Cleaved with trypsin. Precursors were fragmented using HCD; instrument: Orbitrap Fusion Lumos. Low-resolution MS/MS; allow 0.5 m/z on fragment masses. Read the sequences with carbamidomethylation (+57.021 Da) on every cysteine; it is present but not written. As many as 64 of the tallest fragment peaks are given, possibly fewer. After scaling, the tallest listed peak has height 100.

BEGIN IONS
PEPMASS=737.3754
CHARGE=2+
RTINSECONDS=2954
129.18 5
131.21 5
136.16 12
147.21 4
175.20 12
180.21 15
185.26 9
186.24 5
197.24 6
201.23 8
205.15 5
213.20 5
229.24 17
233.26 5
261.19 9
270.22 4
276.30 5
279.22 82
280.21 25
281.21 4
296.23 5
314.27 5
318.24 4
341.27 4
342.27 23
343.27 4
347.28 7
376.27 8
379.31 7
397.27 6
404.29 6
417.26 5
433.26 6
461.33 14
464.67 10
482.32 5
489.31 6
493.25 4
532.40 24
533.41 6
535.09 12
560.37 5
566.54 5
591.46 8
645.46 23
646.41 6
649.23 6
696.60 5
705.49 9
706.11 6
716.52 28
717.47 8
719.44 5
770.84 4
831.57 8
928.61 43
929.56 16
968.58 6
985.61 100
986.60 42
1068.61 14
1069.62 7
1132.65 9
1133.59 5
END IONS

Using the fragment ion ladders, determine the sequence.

The 2+ precursor at m/z 737.3754 corresponds to a neutral mass of 1472.736 Da.

y-ion series, C-terminus onward, starting at 19.018 (water plus a proton):
y1 175.20: +156.18 = R
y2 276.30: +101.10 = T
y3 347.28: +70.98 = A
y4 461.33: +114.05 = N
y5 532.40: +71.07 = A
y6 645.46: +113.06 = L/I
y7 716.52: +71.06 = A
y8 831.57: +115.05 = D
y9 928.61: +97.04 = P
y10 985.61: +57.00 = G
y11 1132.65: +147.04 = possibly F, or M(+15.99)
Last y ion to whole peptide (MH+): 341.09 = an unresolved gap

b series, read from the N-terminus, starting from a proton (1.007):
b2 229.24: +228.23 = a gap (could be D + L/I, or E + V, or M + P, or N + N, in either order)
b3 342.27: +113.03 = L/I
b4 489.31: +147.04 = possibly F, or M(+15.99)

Sequence with mass gaps: [228.23]L[147.04]GPDALANATR. L = Leu or Ile.

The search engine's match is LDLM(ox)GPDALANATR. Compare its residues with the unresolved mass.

LD accounts for the 228.23 gap (calc. 228.111).
M(ox) accounts for the 147.04 gap (calc. 147.035).
Calculated mass 1472.729 Da; observed 1472.736 Da.

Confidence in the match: 99%
Identified fragments: 175.20 = y1 +R, 276.30 = y2 +T, 347.28 = y3 +A, 461.33 = y4 +N, 532.40 = y5 +A, 645.46 = y6 +L, 716.52 = y7 +A, 831.57 = y8 +D, 928.61 = y9 +P, 985.61 = y10 +G, 1132.65 = y11 +M(ox), 229.24 = b2 +LD, 342.27 = b3 +L, 489.31 = b4 +M(ox), 968.58 = y10-17, 201.23 = a2, 314.27 = a3, 533.41 = y5 13C, 646.41 = y6 13C, 717.47 = y7 13C, 929.56 = y9 13C, 986.60 = y10 13C, 1133.59 = y11 13C